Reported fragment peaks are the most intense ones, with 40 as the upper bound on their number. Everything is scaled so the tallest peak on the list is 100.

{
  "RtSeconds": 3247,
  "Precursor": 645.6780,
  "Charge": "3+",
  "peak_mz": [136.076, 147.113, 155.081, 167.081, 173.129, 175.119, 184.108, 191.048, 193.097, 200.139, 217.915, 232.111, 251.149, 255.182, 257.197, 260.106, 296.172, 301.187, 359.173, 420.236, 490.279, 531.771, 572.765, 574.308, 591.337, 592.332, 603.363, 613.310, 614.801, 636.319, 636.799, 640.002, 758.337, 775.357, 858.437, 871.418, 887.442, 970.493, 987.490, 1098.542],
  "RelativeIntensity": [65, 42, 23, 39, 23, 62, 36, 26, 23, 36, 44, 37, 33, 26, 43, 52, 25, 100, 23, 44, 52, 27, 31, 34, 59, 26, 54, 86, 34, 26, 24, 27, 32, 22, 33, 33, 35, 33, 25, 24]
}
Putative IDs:
1. SGEAAARDIVQFVPYRR: fairly confident, 90%
Modifications: none; Theoretical neutral mass: 1934.0122 Da; Mass error: -0.0 ppm; Cleavages seen: 6 of 16; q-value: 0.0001; Source protein: Copine-1 (Cpne1, Q8C166); Stretches of unproven order: S1-D8, F12-V13, P14-R16
Interpreted peaks: immonium Y 136.076, y1 175.119, y4 2+ 296.172, y4-NH3 574.308, y4 591.337, b12-NH3 2+ 614.801, parent-NH3 3+ 640.002, b8 758.337, b9 871.418, b10 970.493, b11 1098.542

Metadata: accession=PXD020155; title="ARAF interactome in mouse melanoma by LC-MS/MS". The biological material was derived from Mus musculus. Conditions of this sample: strain: NRAS-mutated mouse melanoma cells; material: cultured melanoma cells; medium: HAM F-12 with 10% fetal bovine serum; extract: anti-ARAF immunoprecipitation, on-bead tryptic digest. Peptides were generated by digestion with trypsin. Measured on Q Exactive HF-X (HCD).